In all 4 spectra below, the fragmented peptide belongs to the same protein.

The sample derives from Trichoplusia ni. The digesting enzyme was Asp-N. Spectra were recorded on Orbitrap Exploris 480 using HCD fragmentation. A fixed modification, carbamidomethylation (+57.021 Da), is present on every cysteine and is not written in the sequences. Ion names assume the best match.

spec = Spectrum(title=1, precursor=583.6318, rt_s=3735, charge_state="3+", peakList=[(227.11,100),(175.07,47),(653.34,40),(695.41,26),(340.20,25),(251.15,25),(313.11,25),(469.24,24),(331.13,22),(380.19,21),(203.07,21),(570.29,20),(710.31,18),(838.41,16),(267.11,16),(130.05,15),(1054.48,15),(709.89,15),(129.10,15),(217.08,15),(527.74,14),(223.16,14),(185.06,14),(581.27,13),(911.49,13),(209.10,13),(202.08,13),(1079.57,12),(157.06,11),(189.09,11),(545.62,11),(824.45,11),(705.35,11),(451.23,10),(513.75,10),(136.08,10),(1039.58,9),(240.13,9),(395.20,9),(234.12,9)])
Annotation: y2+ = 227.11 | y3+ = 340.20 | y4+ = 469.24 | y6+ = 695.41 | y7+ = 824.45 | y8+ = 911.49 | y9+ = 1039.58 | y11++ = 653.34 | y12++ = 709.89 | b2+ = 203.07 | b3+ = 331.13 | b5+ = 581.27 | b6+ = 710.31 | b7+ = 838.41 | b9+ = 1054.48 | b9++ = 527.74 | b12++ = 705.35 | y2-H2O+ = 209.10 | y4-H2O+ = 451.23 | b2-H2O+ = 185.06 | b3-H2O+ = 313.11 | a2+ = 175.07 | internal SE-CO = 189.09 | internal SE = 217.08 | internal LH-CO = 223.16 | internal LH = 251.15 | internal HE = 267.11 | internal LHE = 380.19 | internal HEK = 395.20
Peptide candidates:
1. DSQLHEKSEILELHA | very strong

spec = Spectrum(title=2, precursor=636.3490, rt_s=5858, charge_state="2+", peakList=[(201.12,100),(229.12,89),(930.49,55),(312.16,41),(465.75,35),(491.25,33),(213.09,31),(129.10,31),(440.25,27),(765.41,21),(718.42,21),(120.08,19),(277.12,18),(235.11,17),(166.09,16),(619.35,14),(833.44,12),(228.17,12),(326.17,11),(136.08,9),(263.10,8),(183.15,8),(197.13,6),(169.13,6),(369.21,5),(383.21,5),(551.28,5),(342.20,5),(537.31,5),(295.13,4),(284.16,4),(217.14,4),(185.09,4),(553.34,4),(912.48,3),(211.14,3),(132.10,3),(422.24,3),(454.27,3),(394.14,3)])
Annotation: y1+ = 166.09 | y2+ = 295.13 | y4+ = 491.25 | y5+ = 619.35 | y6+ = 718.42 | y7+ = 833.44 | y8+ = 930.49 | y8++ = 465.75 | b2+ = 229.12 | b3+ = 342.20 | y2-H2O+ = 277.12 | y8-H2O+ = 912.48 | a2+ = 201.12 | internal PV-CO = 169.13 | internal IP-CO = 183.15 | internal PD-CO = 185.09 | internal PV = 197.13 | internal IP = 211.14 | internal PD = 213.09 | internal VK = 228.17 | internal PDV = 312.16 | internal IPD = 326.17 | internal PDVK = 440.25 | internal KPVE = 454.27 | internal PDVKP = 537.31 | immonium F = 120.08
Peptide candidates:
1. DIIPDVKPVEF | very strong

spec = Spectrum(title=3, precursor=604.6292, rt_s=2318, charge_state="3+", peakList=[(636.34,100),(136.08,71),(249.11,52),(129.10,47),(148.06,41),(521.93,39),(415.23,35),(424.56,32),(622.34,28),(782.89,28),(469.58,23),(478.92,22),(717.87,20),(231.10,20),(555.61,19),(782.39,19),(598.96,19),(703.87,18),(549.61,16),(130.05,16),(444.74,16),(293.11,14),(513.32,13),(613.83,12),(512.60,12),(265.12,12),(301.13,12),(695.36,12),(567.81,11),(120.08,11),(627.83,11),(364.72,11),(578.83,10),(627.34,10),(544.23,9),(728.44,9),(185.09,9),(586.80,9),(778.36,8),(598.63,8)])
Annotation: y1+ = 148.06 | y2+ = 249.11 | b4+ = 513.32 | b6+ = 728.44 | b6++ = 364.72 | b7++ = 444.74 | b9++ = 567.81 | b10++ = 636.34 | b11++ = 717.87 | b12++ = 782.39 | y1-H2O+ = 130.05 | y2-H2O+ = 231.10 | b10-H2O++ = 627.34 | b10-NH3++ = 627.83 | precursor-H2O+++ = 598.63 | internal YE-CO = 265.12 | internal YE = 293.11 | internal HY = 301.13 | internal CFVH = 544.23 | immonium F = 120.08 | immonium Y = 136.08 | b12++ 13C = 782.89
Peptide candidates:
1. DRIKSKCFVHYETE | very strong

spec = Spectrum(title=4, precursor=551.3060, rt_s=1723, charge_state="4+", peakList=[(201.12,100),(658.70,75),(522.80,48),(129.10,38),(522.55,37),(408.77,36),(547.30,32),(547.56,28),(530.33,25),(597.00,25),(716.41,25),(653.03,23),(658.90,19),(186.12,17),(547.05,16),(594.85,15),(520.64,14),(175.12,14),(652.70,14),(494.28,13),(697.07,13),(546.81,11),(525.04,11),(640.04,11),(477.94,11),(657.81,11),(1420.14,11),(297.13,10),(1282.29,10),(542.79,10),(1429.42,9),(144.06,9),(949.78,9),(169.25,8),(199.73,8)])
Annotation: y1+ = 175.12 | y6++ = 408.77 | y8++ = 530.33 | y9++ = 594.85 | y10++ = 658.90 | y11++ = 716.41 | y11+++ = 477.94 | y12+++ = 520.64 | y14+++ = 597.00 | y16+++ = 658.70 | y16++++ = 494.28 | y17++++ = 522.55 | a2+ = 201.12 | precursor-H2O++++ = 546.81 | precursor-NH3++++ = 547.05 | internal GK = 186.12 | y17++++ 13C = 522.80 | precursor-NH3++++ 13C = 547.30 | precursor-NH3++++ 13C2 = 547.56
Peptide candidates:
1. DLGKNDKDKEKDKLLMRR | very strong

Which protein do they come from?
Venom dipeptidyl peptidase 4 (LOC113501552, A0A7E5WD01).